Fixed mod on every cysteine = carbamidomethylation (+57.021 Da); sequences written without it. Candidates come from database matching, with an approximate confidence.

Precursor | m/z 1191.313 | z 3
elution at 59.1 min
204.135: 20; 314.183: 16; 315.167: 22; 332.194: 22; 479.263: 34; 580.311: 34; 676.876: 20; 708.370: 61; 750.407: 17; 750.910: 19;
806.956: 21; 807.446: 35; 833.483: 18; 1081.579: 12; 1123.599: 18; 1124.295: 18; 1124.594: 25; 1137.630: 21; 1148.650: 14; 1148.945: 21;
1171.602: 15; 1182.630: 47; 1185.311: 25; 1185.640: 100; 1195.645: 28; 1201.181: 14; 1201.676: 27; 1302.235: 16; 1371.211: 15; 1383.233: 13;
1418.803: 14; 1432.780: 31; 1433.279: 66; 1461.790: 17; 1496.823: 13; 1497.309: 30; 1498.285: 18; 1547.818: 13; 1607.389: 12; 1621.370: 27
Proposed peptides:
1. TSYLVLRPHDVAFLLVYREKSNYVGATFQGK, probability 0.90
Modifications: none | Calculated mass: 3570.8987 Da | Share of listed intensity explained: 70% | Bond coverage: 12 of 30 | Protein match: Disintegrin and metalloproteinase domain-containing protein 2 (ADAM2, Q99965) | Residues: 255-285 | Taxon: Homo sapiens | Measured neutral mass: 3570.917 Da | Residues whose order the peaks leave open: T1-R7, P8-D10, V11-A12, L15-K20, S21-Y23, G25-A26, G30-K31
Peak assignments:
precursor-NH3 3+ 1185.640
b24 2+ iso1 1433.279
y7 708.370
b10 1182.630
y8 807.446
y5 580.311
y4 479.263
b24 2+ 1432.780
y21 2+ 1195.645
b20 2+ iso1 1201.676
precursor-H2O 3+ 1185.311
y3-NH3 315.167
y3 332.194
b14 2+ 806.956
y2 204.135
b12 2+ 676.876
b13 2+ iso1 750.910
b7 833.483
b13 2+ 750.407
y3-H2O 314.183
b20 2+ 1201.181
b23 2+ 1383.233
b26 2+ 1496.823

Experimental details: The biological source of the sample is Homo sapiens. Proteins were cut into peptides with trypsin. Peptides were fragmented with HCD.